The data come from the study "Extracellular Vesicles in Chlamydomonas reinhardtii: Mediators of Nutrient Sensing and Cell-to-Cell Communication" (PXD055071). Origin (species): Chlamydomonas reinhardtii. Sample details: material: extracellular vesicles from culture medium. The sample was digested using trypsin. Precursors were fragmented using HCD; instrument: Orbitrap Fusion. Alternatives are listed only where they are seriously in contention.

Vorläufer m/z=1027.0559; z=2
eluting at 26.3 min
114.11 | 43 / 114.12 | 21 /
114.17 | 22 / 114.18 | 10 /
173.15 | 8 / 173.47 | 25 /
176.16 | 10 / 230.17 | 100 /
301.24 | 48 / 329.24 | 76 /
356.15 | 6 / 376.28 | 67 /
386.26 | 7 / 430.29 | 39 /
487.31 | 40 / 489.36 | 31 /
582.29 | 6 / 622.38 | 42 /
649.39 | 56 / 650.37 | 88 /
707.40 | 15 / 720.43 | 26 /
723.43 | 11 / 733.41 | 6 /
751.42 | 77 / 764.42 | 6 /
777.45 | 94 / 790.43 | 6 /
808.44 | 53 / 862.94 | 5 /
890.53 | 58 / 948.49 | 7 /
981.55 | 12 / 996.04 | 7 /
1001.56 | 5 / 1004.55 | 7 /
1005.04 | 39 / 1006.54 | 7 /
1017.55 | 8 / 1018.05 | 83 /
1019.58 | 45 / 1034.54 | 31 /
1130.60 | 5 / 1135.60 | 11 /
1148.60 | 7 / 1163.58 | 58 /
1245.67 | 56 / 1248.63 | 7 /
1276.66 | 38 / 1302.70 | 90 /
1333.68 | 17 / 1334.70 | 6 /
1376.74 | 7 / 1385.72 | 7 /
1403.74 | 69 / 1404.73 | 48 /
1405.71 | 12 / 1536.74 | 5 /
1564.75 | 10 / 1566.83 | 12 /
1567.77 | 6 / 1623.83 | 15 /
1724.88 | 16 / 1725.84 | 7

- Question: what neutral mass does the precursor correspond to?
  2052.097 Da. Working: subtract the proton mass 1.00728 from the m/z, then multiply by 2.

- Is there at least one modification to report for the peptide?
  Yes, a TMT 6/10/11-plex tag on the N-terminus, carbamidomethylation on C13 and a TMT 6/10/11-plex tag on K15.

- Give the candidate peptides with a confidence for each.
  (tmt)-VTGYTGPEELGAC(cam)LK(tmt) - very high, 99%

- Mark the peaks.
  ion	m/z
intact tag	230.17
a1	301.24
b1	329.24
internal PEE	356.15
y1	376.28
b2	430.29
b3	487.31
y2	489.36
a4	622.38
y3	649.39
b4	650.37
y4	720.43
a5	723.43
b5-H2O	733.41
b5	751.42
y5	777.45
b6-H2O	790.43
b6	808.44
y14^2	862.94
y6	890.53
a8	1006.54
prec-H2O^2	1018.05
y7	1019.58
b8	1034.54
y8-H2O	1130.60
b9	1163.58
y9	1245.67
b10	1276.66
y10	1302.70
b11	1333.68
y11-H2O	1385.72
y11	1403.74
b12	1404.73
b13	1564.75
y13	1623.83
y14	1724.88

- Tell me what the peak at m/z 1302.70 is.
  m/z 1302.70, ion y10, the last 10 residues (GPEELGACLK), charge 1+.

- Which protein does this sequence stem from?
  malate dehydrogenase (MDH2, P93106), residues 89 to 103.

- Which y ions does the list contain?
  y1, y2, y3, y4, y5, y6, y7, y9, y10, y11, y13 and y14.

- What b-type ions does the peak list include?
  b1, b2, b3, b4, b5, b6, b8, b9, b10, b11, b12 and b13.